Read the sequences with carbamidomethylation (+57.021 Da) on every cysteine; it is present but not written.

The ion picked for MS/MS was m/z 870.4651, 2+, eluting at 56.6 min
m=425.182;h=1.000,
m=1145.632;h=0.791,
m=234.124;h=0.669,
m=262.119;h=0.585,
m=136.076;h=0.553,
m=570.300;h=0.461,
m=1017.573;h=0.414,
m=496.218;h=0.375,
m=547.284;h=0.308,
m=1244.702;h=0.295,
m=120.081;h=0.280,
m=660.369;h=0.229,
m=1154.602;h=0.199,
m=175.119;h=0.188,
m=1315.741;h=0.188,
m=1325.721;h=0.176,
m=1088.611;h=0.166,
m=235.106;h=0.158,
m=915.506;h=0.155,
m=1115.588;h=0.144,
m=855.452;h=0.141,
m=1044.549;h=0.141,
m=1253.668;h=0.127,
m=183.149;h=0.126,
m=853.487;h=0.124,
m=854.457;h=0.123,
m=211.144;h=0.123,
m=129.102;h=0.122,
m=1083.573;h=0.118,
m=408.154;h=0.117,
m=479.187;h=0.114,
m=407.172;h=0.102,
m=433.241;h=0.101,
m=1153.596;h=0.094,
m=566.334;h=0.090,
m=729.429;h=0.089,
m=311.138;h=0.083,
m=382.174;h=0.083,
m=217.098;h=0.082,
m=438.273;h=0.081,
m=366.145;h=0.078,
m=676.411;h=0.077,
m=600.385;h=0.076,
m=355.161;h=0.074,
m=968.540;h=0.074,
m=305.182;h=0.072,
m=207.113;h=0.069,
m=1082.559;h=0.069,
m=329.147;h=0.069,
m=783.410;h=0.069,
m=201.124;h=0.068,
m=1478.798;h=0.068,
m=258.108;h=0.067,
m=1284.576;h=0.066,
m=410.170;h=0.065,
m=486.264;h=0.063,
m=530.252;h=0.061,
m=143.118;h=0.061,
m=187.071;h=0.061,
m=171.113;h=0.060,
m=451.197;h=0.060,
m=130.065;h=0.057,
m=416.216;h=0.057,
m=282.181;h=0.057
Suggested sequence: NFYAVGAFPLLNQSAK - probable, 90%
Explained intensity: 67%
Cleavages seen: 10 of 15
Observed mass: 1738.916 Da
Assigned peaks: 425.18 = b3+ | 1145.63 = y11+ | 234.12 = a2+ | 262.12 = b2+ | 136.08 = imm. Y | 1017.57 = y9+ | 496.22 = b4+ | 547.28 = y5+ | 1244.70 = y12+ | 120.08 = imm. F | 660.37 = y6+ | 1315.74 = y13+ | 1088.61 = y10+ | 235.11 = internal YA | 183.15 = internal PL-CO | 211.14 = internal PL | 129.10 = y1-H2O+ | 408.15 = b3-NH3+ | 407.17 = b3-H2O+ | 433.24 = y4+ | 566.33 = internal PLLNQ | 311.14 = internal FY | 382.17 = internal FYA | 438.27 = internal PLLN | 305.18 = y3+ | 207.11 = internal YA-CO | 201.12 = y2-NH3+ | 1478.80 = y14+ | 143.12 = internal AV-CO | 171.11 = internal AV | 416.22 = y4-NH3+
Apparently also in the isolation window: AADAKPEQSAGEEPLAEWEQALLR (3+), giving 175.12 = y1+ | 258.11 = b3+ | 329.15 = b4+ | 600.39 = y5+ | 729.43 = y6+ | 915.51 = y7+ | 1044.55 = y8+ | 1115.59 = y9+ | 1284.58 = b13+ | 1325.72 = y11+

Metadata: The sample is from Frankia alni ACN14a. Conditions of this sample: strain: ACN14a. Protein cleavage by trypsin. Recorded on Q Exactive.